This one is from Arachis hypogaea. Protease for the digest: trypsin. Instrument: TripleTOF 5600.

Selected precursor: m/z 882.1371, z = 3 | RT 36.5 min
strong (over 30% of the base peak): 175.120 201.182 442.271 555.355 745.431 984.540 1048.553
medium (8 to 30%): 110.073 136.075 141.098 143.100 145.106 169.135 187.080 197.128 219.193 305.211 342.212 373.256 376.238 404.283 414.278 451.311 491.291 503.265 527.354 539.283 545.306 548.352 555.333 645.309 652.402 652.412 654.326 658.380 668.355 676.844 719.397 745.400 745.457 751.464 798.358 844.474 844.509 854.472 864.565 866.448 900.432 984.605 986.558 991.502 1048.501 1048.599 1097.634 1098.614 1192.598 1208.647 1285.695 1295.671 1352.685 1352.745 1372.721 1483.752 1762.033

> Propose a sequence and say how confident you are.
  (+304.21)-HIPVINDDSGMIGM(+15.99)VSIGDVVR 98%

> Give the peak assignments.
* 110.073 = imm. H
* 169.135 = internal-PV-CO
* 175.120 = y1
* 197.128 = internal-PV
* 305.211 = tag ion
* 373.256 = y3
* 376.238 = b4++
* 414.278 = a1
* 442.271 = b1
* 527.354 = a2
* 539.283 = internal-PVIND
* 545.306 = y5
* 555.355 = b2
* 652.412 = b3
* 658.380 = y6
* 668.355 = b10-NH3++
* 745.431 = y7
* 751.464 = b4
* 844.474 = y8
* 864.565 = b5
* 984.540 = y10-CH4SO
* 1048.553 = y10
* 1097.634 = y11-CH4SO
* 1208.647 = b8
* 1285.695 = y13-CH4SO
* 1295.671 = b9
* 1352.685 = b10
* 1372.721 = y14-CH4SO
* 1483.752 = b11

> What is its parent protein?
CBS domain-containing protein (Ahy_B07g087366, A0A444YBV0), residues 164 to 185.

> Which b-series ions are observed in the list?
b1, b2, b3, b4, b5, b8, b9, b10 and b11.

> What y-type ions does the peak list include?
y1, y3, y5, y6, y7, y8 and y10.